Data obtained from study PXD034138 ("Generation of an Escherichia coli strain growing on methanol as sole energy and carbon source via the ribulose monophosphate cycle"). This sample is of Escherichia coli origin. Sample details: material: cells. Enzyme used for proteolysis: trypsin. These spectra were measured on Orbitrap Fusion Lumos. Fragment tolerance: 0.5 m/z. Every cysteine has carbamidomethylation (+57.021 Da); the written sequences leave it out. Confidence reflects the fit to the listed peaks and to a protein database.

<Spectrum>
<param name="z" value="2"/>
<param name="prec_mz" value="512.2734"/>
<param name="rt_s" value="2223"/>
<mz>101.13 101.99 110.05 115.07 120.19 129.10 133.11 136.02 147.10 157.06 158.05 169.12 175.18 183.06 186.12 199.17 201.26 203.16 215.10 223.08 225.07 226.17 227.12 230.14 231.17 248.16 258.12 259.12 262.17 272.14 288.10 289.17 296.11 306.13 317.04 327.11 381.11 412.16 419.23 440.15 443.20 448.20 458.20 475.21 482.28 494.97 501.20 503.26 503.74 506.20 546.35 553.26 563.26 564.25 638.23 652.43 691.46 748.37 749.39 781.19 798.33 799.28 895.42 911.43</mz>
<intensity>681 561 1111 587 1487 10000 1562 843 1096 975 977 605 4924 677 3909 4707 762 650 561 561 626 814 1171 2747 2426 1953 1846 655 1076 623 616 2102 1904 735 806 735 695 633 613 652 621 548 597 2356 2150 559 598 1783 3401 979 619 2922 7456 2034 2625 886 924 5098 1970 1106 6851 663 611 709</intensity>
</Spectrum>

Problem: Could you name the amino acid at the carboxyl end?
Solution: R = arginine.

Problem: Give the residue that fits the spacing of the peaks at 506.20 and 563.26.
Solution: For a gap of 57.06, the match is glycine (G), with residue mass 57.02.

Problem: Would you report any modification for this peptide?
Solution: No modification to report.

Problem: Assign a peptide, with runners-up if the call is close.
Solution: QFGKGSIMR - very high, 99%

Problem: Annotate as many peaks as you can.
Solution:
101.13	a1+
120.19	immonium F
157.06	y1-H2O+
158.05	y1-NH3+
175.18	y1+
248.16	a2+
258.12	b2-H2O+
288.10	y2-H2O+
289.17	y2-NH3+
306.13	y2+
419.23	y3+
443.20	b4-H2O+
448.20	y8++
501.20	b5-NH3+
503.26	precursor-H2O++
506.20	y4+
546.35	y5-NH3+
563.26	y5+
564.25	y5+ 13C
691.46	y6+
748.37	y7+
749.39	y7+ 13C
895.42	y8+